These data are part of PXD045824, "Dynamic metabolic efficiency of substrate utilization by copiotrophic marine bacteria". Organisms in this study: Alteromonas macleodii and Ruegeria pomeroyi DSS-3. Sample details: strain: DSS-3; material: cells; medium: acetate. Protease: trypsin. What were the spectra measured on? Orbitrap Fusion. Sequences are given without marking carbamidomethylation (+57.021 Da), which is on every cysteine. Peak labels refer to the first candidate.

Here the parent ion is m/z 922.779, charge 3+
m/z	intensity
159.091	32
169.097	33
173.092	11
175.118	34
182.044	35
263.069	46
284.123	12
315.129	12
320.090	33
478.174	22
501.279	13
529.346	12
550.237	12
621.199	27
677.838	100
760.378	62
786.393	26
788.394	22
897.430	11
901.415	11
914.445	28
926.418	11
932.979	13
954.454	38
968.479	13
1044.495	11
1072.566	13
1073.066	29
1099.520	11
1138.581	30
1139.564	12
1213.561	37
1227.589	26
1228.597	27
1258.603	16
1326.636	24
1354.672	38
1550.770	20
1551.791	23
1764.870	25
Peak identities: imm W 159.091, y1 175.118, y5 529.346, y13(2+) 677.838, y9-NH3 901.415, b7 926.418, y13 1354.672
Matches:
* WLITCDHATNTVPPEICGGDLGLAR 0.60
Measured neutral mass: 2765.315 Da